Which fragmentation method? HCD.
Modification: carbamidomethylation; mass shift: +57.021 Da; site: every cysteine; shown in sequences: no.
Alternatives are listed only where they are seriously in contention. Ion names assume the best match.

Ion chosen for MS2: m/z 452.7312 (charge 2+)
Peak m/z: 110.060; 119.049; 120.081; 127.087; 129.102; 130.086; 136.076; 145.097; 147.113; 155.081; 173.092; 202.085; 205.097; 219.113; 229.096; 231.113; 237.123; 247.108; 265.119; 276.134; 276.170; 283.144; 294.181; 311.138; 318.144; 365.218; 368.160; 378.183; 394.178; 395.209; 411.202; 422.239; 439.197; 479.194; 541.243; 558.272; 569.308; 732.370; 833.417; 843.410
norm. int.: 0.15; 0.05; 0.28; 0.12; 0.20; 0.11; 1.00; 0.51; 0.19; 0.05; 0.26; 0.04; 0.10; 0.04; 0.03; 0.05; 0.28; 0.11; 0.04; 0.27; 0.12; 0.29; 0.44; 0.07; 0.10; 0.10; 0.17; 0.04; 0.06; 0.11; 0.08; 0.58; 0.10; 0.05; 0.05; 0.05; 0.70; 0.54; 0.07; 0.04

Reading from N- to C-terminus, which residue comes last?
K, that is, lysine.

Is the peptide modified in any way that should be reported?
The answer is no.

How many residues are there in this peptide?
8 residues long.

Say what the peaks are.
imm. Y (136.076) | y5 (569.308) | y4 (422.239) | y6 (732.370) | a2 (145.097) | y2 (294.181) | YF-CO internal (283.144) | TY-CO internal (237.123) | imm. F (120.081) | FGA internal (276.134) | b2 (173.092) | y1-H2O (129.102) | y1 (147.113) | YFG internal (368.160) | y2-H2O (276.170) | y1-NH3 (130.086) | TY-H2O internal (247.108) | y3 (365.218) | b3-H2O (318.144) | FG internal (205.097) | YFGA internal (439.197) | YF internal (311.138) | y7 (833.417) | b2-H2O (155.081) | AF internal (219.113) | TY internal (265.119)

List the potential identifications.
ATYFGAFK
Estimated probability: 0.99

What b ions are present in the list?
b2.

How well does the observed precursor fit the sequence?
Error in ppm: -1.3 (calculated m/z 452.7318).

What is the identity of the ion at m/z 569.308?
The m/z 569.308 peak is y5, meaning the last 5 residues (FGAFK), charge 1+.